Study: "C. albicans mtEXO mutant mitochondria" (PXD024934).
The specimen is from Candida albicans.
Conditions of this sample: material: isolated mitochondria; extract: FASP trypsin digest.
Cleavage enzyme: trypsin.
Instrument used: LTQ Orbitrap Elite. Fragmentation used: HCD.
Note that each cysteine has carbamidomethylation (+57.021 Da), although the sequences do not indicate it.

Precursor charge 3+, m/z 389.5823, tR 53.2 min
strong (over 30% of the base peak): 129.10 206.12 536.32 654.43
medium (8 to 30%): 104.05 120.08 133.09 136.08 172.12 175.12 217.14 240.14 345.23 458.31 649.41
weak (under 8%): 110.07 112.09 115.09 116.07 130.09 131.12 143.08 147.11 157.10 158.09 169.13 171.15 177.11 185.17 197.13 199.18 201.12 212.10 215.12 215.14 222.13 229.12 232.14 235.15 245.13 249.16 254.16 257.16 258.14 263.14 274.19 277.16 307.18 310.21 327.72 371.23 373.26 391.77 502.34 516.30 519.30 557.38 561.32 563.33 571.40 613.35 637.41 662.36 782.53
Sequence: GVVEKPVLLGR
Estimated confidence: firm
PTMs: none; Formula: C53H95N15O14; Intensity explained: 47%; Cleavages seen: 8 of 10; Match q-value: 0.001; Precursor neutral mass: 1165.725 Da; Order not shown by the fragments: G1-V2, V3-E4
Fragment annotation:
m/z 175.12: y1 +R
m/z 232.14: y2 +G
m/z 345.23: y3 +L
m/z 458.31: y4 +L
m/z 557.38: y5 +V
m/z 654.43: y6 +P
m/z 327.72: y6^2+
m/z 782.53: y7 +K
m/z 391.77: y7^2+
m/z 157.10: b2 +GV
m/z 158.09: y1-NH3
m/z 215.12: y2-NH3
m/z 637.41: y6-NH3
m/z 129.10: a2
m/z 169.13: PV-CO internal
m/z 197.13: PV internal
m/z 201.12: VE-CO internal
m/z 229.12: VE internal
m/z 310.21: PVL internal
m/z 112.09: R-NH3 immonium